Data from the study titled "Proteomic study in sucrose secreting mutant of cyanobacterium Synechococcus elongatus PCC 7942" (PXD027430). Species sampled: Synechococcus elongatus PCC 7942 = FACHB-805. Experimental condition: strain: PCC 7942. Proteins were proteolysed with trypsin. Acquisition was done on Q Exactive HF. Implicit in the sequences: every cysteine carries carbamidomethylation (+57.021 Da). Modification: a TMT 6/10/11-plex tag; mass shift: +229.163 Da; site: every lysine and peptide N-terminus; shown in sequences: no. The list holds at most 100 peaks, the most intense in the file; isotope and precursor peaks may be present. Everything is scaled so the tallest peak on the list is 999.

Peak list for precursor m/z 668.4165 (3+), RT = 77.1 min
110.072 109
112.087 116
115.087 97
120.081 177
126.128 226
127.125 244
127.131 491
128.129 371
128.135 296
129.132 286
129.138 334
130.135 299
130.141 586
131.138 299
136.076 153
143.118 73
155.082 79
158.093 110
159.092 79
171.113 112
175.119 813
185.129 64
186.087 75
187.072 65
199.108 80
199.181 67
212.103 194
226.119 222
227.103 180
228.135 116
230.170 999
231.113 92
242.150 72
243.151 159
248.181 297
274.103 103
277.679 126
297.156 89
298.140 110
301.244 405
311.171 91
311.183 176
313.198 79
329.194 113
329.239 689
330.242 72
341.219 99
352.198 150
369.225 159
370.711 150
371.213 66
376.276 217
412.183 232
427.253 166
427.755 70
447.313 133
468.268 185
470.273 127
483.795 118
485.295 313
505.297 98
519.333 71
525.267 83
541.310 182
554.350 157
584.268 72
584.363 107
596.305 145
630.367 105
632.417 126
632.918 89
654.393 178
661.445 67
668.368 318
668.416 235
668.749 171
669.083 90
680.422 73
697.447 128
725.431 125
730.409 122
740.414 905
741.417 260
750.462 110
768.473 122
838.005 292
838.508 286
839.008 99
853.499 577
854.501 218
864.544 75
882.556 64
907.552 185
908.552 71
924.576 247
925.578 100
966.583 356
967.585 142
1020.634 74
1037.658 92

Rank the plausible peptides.
VPQADLLIGAVLVPGRR (99%)

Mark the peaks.
112.087 → imm. R-NH3
126.128 → tag reporter
127.125 → tag reporter
127.131 → tag reporter
128.129 → tag reporter
128.135 → tag reporter
129.132 → tag reporter
129.138 → tag reporter
130.135 → tag reporter
130.141 → tag reporter
131.138 → tag reporter
143.118 → internal IG-CO
155.082 → internal PG
158.093 → y1-NH3
171.113 → internal IG
175.119 → y1
187.072 → internal AD
226.119 → internal PQ
228.135 → internal GAV
230.170 → cleaved tag
242.150 → internal IGA
243.151 → y4++
297.156 → internal PQA
301.244 → a1
311.183 → internal PGR
329.239 → b1
330.242 → b1 iso1
341.219 → internal IGAV
412.183 → internal PQAD
468.268 → y4-NH3
485.295 → y4
519.333 → y10++
525.267 → internal PQADL
554.350 → b3
584.363 → y5
632.417 → y12++
632.918 → y12++ iso1
668.416 → precursor+++
668.749 → precursor+++ iso1
669.083 → precursor+++ iso2
680.422 → y6-NH3
697.447 → y6
740.414 → b5
741.417 → b5 iso1
838.005 → y16++
838.508 → y16++ iso1
839.008 → y16++ iso2
853.499 → b6
854.501 → b6 iso1
907.552 → y9-NH3
908.552 → y9-NH3 iso1
924.576 → y9
925.578 → y9 iso1
966.583 → b7
967.585 → b7 iso1
1020.634 → y10-NH3
1037.658 → y10